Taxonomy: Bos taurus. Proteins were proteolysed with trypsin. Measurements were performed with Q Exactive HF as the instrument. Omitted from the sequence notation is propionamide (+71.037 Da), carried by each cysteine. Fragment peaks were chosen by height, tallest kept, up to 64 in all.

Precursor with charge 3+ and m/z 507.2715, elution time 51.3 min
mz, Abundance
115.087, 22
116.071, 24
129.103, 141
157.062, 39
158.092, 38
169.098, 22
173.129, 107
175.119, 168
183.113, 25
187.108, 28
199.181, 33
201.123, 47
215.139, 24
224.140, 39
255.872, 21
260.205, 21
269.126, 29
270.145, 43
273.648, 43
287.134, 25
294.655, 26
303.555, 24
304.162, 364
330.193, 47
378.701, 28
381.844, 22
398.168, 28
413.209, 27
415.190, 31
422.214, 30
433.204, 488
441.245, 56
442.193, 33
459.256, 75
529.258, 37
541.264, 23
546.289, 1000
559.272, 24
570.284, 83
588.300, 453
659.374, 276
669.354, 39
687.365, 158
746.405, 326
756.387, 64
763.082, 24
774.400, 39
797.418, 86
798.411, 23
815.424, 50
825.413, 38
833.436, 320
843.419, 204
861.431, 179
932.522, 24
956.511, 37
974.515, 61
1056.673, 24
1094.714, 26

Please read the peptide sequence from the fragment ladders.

For precursor m/z 507.2715 and charge 3+: neutral mass 1518.793 Da.

Starting from water plus a proton (19.018), the y series reads from the C-terminus:
y1 175.119: +156.101 = R
y2 304.162: +129.043 = E
y3 433.204: +129.042 = E
y4 546.289: +113.085 = L/I
y5 659.374: +113.085 = L/I
y6 746.405: +87.031 = S
y7 833.436: +87.031 = S
Going from the last y ion to the whole peptide (MH+): 686.36 = residues left unassigned

The b series goes from the N-terminus, and its starting value is a proton (1.007):
b 459.256: +458.249 = residues left unassigned
b 588.300: +129.044 = E
b 687.365: +99.065 = V
b 774.400: +87.035 = S
b 861.431: +87.031 = S
b 974.515: +113.084 = L/I

So far the sequence reads [458.249]EVSSLLEER, with masses in place of the unread parts. Leu and Ile weigh the same, so both are written L.

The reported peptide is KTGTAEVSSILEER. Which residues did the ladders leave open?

- KTGTA: calculated 458.249, observed 458.249
Whole peptide: calculated 1518.789 Da, measured 1518.793.

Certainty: almost certain
Interpreted peaks: 158.092 is y1-NH3, 169.098 is int. VS-H2O, 173.129 is int. SI-CO, 175.119 is y1, 183.113 is int. SI-H2O, 187.108 is int. VS, 201.123 is int. SI, 270.145 is b3-NH3, 273.648 is y4 2+, 287.134 is y2-NH3, 294.655 is b6 2+, 304.162 is y2, 330.193 is y5 2+, 378.701 is b8-H2O 2+, 415.190 is y3-H2O, 422.214 is b9-H2O 2+, 433.204 is y3, 441.245 is b5-H2O, 459.256 is b5, 529.258 is y4-NH3, 546.289 is y4, 570.284 is b6-H2O, 588.300 is b6, 659.374 is y5, 669.354 is b7-H2O, 687.365 is b7, 746.405 is y6, 756.387 is b8-H2O, 774.400 is b8, 815.424 is y7-H2O, 833.436 is y7, 843.419 is b9-H2O, 861.431 is b9, 956.511 is b10-H2O, 974.515 is b10